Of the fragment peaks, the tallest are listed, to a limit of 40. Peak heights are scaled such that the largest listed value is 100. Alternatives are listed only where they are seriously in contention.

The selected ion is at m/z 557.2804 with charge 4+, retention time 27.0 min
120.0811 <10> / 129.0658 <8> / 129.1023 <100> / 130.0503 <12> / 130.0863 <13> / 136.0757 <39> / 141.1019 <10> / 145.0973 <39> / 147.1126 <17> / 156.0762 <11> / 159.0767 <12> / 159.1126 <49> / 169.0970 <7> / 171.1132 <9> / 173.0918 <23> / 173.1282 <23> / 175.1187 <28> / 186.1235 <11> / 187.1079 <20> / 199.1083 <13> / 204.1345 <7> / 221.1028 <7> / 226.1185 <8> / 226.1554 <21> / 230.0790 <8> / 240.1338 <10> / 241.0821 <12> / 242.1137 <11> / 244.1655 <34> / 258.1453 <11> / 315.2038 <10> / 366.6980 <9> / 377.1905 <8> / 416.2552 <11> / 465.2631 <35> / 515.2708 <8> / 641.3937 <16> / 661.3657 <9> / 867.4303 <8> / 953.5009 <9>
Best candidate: TASVASSTSGDNHQELPKTAPK (highly likely)
Mods: none
Chemical formula: C92H152N28O36
Share of listed intensity explained: 45%
Bonds covered: 6 of 21
Measured neutral mass: 2225.092 Da
Order not fixed by the main ion series: T1-A2, S3-L16, P17-K18
Fragment annotation: 129.1023 -> y1-H2O, 130.0863 -> y1-NH3, 145.0973 -> a2, 147.1126 -> y1, 173.0918 -> b2, 226.1554 -> y2-H2O, 240.1338 -> internal ASV-H2O, 242.1137 -> b3-H2O, 244.1655 -> y2, 258.1453 -> internal ASV, 315.2038 -> y3, 416.2552 -> y4, 641.3937 -> y6

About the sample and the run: Trypsin shaving of the conidial surface of four Aspergillus species (A. fumigatus, A. fischeri, A. oerlinghausenensis, A. lentulus) in resting and swollen (4 h germinated) conidia. The aim is to find surface proteins unique to A. fumigatus. Three biological replicates per species. The proteins were cleaved with trypsin. MS instrument: Q Exactive HF.